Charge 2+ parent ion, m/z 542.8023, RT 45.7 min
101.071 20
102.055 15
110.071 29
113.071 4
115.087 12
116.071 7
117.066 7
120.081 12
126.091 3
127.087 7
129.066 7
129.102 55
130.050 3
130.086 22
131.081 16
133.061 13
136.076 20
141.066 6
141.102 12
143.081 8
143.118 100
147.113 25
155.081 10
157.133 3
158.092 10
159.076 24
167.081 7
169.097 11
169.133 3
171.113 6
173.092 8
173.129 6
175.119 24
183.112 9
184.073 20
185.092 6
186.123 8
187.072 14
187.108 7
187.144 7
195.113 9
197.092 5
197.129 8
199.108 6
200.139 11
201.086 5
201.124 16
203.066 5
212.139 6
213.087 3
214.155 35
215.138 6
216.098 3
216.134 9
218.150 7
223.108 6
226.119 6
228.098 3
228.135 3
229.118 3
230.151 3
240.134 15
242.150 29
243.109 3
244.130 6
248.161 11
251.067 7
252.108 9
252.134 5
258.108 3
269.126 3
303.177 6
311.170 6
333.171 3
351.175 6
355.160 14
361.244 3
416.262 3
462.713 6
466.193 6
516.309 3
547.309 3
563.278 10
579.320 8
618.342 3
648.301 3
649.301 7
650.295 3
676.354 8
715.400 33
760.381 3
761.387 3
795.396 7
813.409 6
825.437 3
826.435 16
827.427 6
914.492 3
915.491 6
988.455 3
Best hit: [Carbamidomethyl]-IAQPAADLTK (probable)
Modifications: carbamidomethylation on the N-terminus | Molecular formula: C47H81N13O16 | Calculated mass: 1083.5924 Da | Precursor error: -2.2 ppm | Intensity explained: 39% | Backbone bonds with an ion: 8 of 9 | Source protein: Uncharacterized protein (D9Q98_004762, A0A9D4YXR7) | Protein's organism: Chlorella vulgaris
Fragment assignments: 147.113 -> y1; 248.161 -> y2; 361.244 -> y3; 547.309 -> y5; 618.342 -> y6; 715.400 -> y7; 914.492 -> y9; 171.113 -> b1; 242.150 -> b2; 129.102 -> y1-H2O; 130.086 -> y1-NH3; 230.151 -> y2-H2O; 825.437 -> y8-H2O; 826.435 -> y8-NH3; 143.118 -> a1; 214.155 -> a2; 240.134 -> PAA internal; 258.108 -> AAD internal; 355.160 -> PAAD internal; 101.071 -> immonium Q

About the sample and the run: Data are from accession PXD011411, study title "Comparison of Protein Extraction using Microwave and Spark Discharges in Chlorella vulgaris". Sample from Chlorella vulgaris. The sample: material: whole cells; treatment: spark discharge; extract: pellet; time: directly processed. The proteins had been digested by trypsin. Precursors were fragmented using HCD; instrument: Q Exactive.